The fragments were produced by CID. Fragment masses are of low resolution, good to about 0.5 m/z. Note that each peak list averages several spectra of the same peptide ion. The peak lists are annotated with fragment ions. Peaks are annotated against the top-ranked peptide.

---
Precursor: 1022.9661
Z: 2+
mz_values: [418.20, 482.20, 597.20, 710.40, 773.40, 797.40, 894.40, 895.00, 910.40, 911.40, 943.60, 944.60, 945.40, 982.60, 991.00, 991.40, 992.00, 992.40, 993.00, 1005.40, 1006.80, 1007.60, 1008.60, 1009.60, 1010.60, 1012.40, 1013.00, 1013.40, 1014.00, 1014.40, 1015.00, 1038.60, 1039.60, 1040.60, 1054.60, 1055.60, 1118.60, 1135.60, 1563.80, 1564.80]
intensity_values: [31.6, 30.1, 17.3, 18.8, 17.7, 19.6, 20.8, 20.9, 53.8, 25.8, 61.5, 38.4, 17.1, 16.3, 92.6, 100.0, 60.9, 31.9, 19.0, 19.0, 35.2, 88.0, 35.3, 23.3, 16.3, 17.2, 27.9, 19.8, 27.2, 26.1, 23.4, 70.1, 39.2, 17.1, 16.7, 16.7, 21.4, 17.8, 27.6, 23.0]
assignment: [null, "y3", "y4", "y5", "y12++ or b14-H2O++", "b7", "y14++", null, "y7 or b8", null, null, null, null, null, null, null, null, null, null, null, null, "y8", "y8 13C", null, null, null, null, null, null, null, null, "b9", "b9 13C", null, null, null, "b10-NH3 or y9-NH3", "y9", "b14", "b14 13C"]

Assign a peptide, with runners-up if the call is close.
AADIEC(cam)HLQPTVIDC(cam)M(ox)R (0.99)

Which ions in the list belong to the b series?
b7, b9 and b14.

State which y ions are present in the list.
y3, y4, y5, y8, y9 and y14.

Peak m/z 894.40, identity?
Ion: y14++. m/z: 894.40. Corresponds to the last 14 residues (IECHLQPTVIDCMR), charge 2+.